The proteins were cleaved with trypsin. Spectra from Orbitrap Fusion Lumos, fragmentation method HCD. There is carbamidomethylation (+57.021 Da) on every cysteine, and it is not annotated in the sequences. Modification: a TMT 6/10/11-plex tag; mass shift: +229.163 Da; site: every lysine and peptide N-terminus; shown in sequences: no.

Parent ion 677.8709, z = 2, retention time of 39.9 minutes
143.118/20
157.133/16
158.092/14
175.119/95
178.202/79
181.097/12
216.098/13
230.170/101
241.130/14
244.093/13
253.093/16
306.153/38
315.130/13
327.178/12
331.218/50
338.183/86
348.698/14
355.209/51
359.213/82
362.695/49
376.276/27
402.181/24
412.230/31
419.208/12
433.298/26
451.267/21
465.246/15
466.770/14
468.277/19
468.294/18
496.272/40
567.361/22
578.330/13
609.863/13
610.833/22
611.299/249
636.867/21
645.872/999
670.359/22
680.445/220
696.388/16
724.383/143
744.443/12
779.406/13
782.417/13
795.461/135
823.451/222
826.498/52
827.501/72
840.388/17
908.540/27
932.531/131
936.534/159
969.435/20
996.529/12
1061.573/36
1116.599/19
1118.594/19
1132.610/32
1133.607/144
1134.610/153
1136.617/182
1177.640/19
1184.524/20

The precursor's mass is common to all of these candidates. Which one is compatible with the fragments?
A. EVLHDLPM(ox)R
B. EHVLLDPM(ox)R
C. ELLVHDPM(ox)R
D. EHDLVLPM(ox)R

Answer: D

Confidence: 99%
Assignments:
precursor-CH4SO 2+	645.872
b3	611.299
b5	823.451
y6-CH4SO	680.445
b6	936.534
b4	724.383
a5	795.461
y8-CH4SO	932.531
intact tag	230.170
y1	175.119
b1	359.213
y3-CH4SO	355.209
a1	331.218
b4 2+	362.695
b2	496.272
b5 2+	412.230
a6	908.540
y3-NH3	402.181
y5-CH4SO	567.361
a2	468.277
y4-CH4SO	468.294
a4	696.388
int. HDLV	465.246
y1-NH3	158.092
y6	744.443
y8	996.529
y3	419.208